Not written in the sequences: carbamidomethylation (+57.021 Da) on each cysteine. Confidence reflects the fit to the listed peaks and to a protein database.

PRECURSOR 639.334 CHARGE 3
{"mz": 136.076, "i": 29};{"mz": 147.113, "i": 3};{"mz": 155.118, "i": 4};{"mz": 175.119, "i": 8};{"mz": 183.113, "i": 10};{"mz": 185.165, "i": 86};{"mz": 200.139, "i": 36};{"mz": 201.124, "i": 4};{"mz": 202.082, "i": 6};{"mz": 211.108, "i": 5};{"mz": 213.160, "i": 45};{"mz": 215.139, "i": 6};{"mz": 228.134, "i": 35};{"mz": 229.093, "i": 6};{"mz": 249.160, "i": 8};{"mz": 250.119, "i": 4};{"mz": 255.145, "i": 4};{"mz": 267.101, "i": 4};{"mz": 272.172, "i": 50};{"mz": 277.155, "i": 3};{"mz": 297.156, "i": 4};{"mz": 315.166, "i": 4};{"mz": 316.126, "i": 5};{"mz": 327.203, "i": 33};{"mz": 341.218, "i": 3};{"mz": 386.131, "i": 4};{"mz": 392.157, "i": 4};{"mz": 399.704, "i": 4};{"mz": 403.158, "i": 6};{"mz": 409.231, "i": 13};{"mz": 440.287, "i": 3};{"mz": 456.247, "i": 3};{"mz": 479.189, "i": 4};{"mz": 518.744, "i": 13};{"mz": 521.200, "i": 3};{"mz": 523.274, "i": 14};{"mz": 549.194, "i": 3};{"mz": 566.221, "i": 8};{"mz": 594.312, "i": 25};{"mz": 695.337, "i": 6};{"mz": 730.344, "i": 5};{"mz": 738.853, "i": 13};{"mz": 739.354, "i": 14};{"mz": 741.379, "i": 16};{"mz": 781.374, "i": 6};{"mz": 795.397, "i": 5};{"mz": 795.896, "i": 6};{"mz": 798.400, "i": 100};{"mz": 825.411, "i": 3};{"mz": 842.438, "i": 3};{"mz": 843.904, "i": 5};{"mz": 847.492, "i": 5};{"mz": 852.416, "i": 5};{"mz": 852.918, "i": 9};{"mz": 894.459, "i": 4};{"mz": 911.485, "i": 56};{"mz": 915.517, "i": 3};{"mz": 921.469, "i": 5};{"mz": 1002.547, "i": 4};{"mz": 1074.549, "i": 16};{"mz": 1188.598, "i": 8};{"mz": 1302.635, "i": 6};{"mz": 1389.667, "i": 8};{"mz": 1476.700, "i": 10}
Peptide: VLNLSSNNYLGFANHPR
Reliability: 0.75
Lower-ranked matches: VINLSSNNYLGFANHPR (0.20)
Neutral mass: 1914.980 Da
Fragment annotation (best match): 136.076 (immonium Y) | 175.119 (y1) | 183.113 (LS-H2O internal) | 185.165 (a2) | 200.139 (LN-CO internal) | 201.124 (LS internal) | 202.082 (SN internal) | 213.160 (b2) | 228.134 (LN internal) | 229.093 (NN internal) | 249.160 (YL-CO internal) | 255.145 (y2-NH3) | 272.172 (y2) | 277.155 (YL internal) | 297.156 (NLS-H2O internal) | 315.166 (NLS internal) | 316.126 (SNN internal) | 327.203 (b3) | 341.218 (LNL internal) | 392.157 (NNY internal) | 399.704 (y7²⁺) | 403.158 (SSNN internal) | 409.231 (y3) | 440.287 (b4) | 456.247 (y8²⁺) | 479.189 (SNNY internal) | 523.274 (y4) | 594.312 (y5) | 695.337 (y12²⁺) | 730.344 (y13-NH3²⁺) | 738.853 (y13²⁺) | 739.354 (y13²⁺ 13C) | 741.379 (y6) | 781.374 (y7-NH3) | 795.397 (y14²⁺) | 795.896 (y14²⁺ 13C) | 798.400 (y7) | 825.411 (b8-NH3) | 842.438 (b8) | 843.904 (y15-NH3²⁺) | 852.416 (y15²⁺) | 852.918 (y15²⁺ 13C) | 894.459 (y8-NH3) | 911.485 (y8) | 1074.549 (y9) | 1188.598 (y10) | 1302.635 (y11) | 1389.667 (y12) | 1476.700 (y13)

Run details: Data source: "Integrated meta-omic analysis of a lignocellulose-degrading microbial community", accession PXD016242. Digested with trypsin. For these measurements the instrument was Q Exactive and fragmentation was done by HCD.